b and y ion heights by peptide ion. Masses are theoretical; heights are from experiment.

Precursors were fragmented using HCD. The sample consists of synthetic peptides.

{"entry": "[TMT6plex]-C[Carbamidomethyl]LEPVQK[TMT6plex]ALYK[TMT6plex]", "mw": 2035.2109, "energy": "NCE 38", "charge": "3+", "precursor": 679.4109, "MZ": [1404.898,1208.777,1080.718,956.507,830.978,828.449,824.016,767.474,749.447,729.380,723.460,702.953,692.905,657.386,654.426,652.423,632.328,604.892,540.863,539.339,503.285,390.201,376.276], "relInt": [60,40,50,110,100,140,170,140,220,90,390,999,360,350,50,320,969,210,160,440,340,649,430], "annotation": ["y8","y6","y5","b6","b10^2","b5","y10^2","y9^2","b9^2","b4","y4","y8^2","b8^2","b7^2","y7^2","y3","b3","y6^2","y5^2","y2","b2","b1","y1"]}

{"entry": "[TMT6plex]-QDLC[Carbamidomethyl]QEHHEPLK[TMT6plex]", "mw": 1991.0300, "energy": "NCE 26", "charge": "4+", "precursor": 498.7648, "MZ": [1140.531,1003.472,874.429,852.514,752.346,746.370,715.455,703.820,639.298,623.841,586.413,586.340,570.769,559.811,539.594,507.268,501.900,495.290,489.360,473.256,469.549,426.761,426.535,416.230,376.276,373.543,358.229,330.529,293.710,245.184], "relInt": [50,40,20,30,40,90,60,999,350,340,440,340,90,160,90,150,549,190,250,719,400,70,40,20,629,10,60,20,699,30], "annotation": ["b7","b6","b5","y5","b10^2","b4","y4","b9^2","b8^2","y8^2","y3","b3","b7^2","y7^2","b11^3","y10^3","b10^3","y6^2","y2","b2","b9^3","y5^2","b8^3","y8^3","y1","y7^3","b1","y6^3","y3^2","y2^2"]}

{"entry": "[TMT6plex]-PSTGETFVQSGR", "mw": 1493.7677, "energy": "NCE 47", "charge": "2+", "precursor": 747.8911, "MZ": [1168.559,1081.527,1048.551,980.480,949.483,802.414,794.416,701.367,693.368,572.324,546.299,515.303,447.231,414.255,327.223,319.172,232.140,175.119], "relInt": [60,50,60,140,290,819,310,929,190,360,190,260,230,420,30,320,470,999], "annotation": ["y11","y10","b8","y9","b7","b6","y7","b5","y6","b4","y5","b3","y4","b2","b1","y3","y2","y1"]}

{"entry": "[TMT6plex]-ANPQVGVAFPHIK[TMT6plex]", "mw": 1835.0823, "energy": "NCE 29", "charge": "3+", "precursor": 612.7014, "MZ": [1113.625,1097.667,966.557,941.577,895.520,870.540,796.451,739.430,730.914,723.471,711.427,674.372,640.362,626.419,598.871,489.360,471.292,435.774,415.250,376.276,362.239,313.713], "relInt": [433,33,466,133,166,133,366,166,67,999,67,200,200,233,33,433,67,200,133,333,999,333], "annotation": ["b9","y8","b8","y6","b7","y5","b6","b5","b12^2","y4","y11^2","b11^2","b4","y3","y9^2","y2","y6^2","y5^2","b2","y1","y4^2","y3^2"]}

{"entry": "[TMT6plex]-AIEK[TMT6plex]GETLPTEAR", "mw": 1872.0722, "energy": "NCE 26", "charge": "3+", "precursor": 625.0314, "MZ": [973.495,849.988,814.469,787.431,786.943,749.948,730.401,665.880,650.897,594.355,573.299,543.832,543.334,479.310,450.800,414.291,301.207,246.156,175.119], "relInt": [40,330,999,250,190,110,110,210,699,180,170,240,100,40,100,30,100,529,240], "annotation": ["y9","b12^2","b11^2","y7","y12^2","b10^2","y11^2","y10^2","b8^2","b7^2","y5","b6^2","b3","b5^2","b4^2","b2","b1","y2","y1"]}

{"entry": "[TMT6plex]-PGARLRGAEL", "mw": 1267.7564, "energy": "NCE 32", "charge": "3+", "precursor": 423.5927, "MZ": [724.467,658.388,569.338,545.304,471.778,455.282,407.748,384.244,362.737,306.195,132.102], "relInt": [30,272,121,182,61,212,30,333,30,394,999], "annotation": ["b5","y6","b9^2","y5","y9^2","b3","y7^2","b2","b5^2","b4^2","y1"]}

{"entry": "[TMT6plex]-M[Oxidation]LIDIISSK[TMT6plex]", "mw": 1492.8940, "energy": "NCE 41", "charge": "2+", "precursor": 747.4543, "MZ": [1117.703,1004.619,944.569,891.535,831.485,776.508,718.401,663.424,603.374,550.340,490.290,463.308,377.206,376.276], "relInt": [180,250,30,500,80,709,230,639,50,999,170,529,340,480], "annotation": ["y8","y7","b6","y6","b5","y5","b4","y4","b3","y3","b2","y2","b1","y1"]}

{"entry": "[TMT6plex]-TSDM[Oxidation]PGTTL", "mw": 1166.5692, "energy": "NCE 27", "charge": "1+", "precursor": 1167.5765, "MZ": [1036.482,935.434,834.386,777.365,680.312,635.307,533.277,488.271,418.250,331.218], "relInt": [190,190,60,20,629,60,999,100,60,100], "annotation": ["b8","b7","b6","b5","b4","y6","b3","y5","b2","b1"]}

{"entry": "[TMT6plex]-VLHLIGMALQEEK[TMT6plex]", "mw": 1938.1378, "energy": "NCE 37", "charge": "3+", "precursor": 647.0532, "MZ": [1247.687,1177.733,1134.603,1077.581,1064.649,993.612,946.541,875.504,862.571,805.550,762.419,692.466,653.399,634.361,589.370,579.382,532.828,505.318,497.309,442.323,431.789,403.279,376.276,346.736,329.239,290.194], "relInt": [20,20,100,20,50,50,100,190,80,60,330,190,10,380,20,569,260,270,210,210,999,120,220,430,50,619], "annotation": ["y9","b9","y8","y7","b8","b7","y6","y5","b6","b5","y4","b4","b10^2","y3","b9^2","b3","b8^2","y2","b7^2","b2","b6^2","b5^2","y1","b4^2","b1","b3^2"]}

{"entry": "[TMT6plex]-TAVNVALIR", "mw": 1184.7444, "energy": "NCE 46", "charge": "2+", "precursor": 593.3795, "MZ": [898.556,855.541,785.472,784.504,714.435,685.436,615.366,571.393,501.323,472.324,402.255,401.287,331.218,288.203,175.119], "relInt": [30,70,260,50,350,60,999,50,340,60,350,40,180,70,569], "annotation": ["b7","y8","b6","y7","b5","y6","b4","y5","b3","y4","b2","y3","b1","y2","y1"]}

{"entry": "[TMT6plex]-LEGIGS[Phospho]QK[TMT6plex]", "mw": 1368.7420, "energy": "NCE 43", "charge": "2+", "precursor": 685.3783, "MZ": [699.424,642.402,529.318,504.334,472.297,376.276,343.254], "relInt": [170,350,839,240,739,999,759], "annotation": ["b5","b4","b3","y2","b2","y1","b1"]}

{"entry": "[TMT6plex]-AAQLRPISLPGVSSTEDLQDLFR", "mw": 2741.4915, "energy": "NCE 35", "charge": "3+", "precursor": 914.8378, "MZ": [1974.018,1763.881,1676.849,1563.765,1466.712,1432.884,1333.815,1310.622,1284.697,1223.590,1221.653,1211.163,1186.134,1179.741,1154.621,1136.558,1097.107,1066.657,1065.563,1035.510,1033.078,979.625,976.536,919.023,906.468,854.501,803.978,791.441,782.386,769.488,760.462,716.945,678.357,667.411,638.901,613.387,590.374,550.298,533.832,500.303,490.316,435.271,433.774,385.248,372.244,322.187,301.207,175.119], "relInt": [100,70,50,549,200,50,60,450,130,240,150,30,50,260,490,170,50,100,40,150,110,20,959,120,260,80,120,999,160,110,260,370,110,350,100,160,380,120,260,300,60,989,10,270,170,100,220,460], "annotation": ["y18","y16","y15","y14","y13","b12","b11","y11","b22^2","y10","y22^2","b21^2","y21^2","b9","b20^2","y9","b19^2","b8","y19^2","y8","b18^2","b7","b17^2","b16^2","y7","b15^2","b14^2","y6","y14^2","b5","b13^2","b12^2","y5","b11^2","b10^2","b4","b9^2","y4","b8^2","b3","b7^2","y3","b6^2","b5^2","b2","y2","b1","y1"]}

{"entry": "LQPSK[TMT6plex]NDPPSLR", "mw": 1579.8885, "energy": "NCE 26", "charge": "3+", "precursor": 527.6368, "MZ": [798.410,670.380,621.854,578.338,569.341,472.288,285.174,242.150,175.119], "relInt": [20,999,20,10,470,10,40,270,10], "annotation": ["y7","y10^2","y9^2","y8^2","y5","y4","y5^2","b2","y1"]}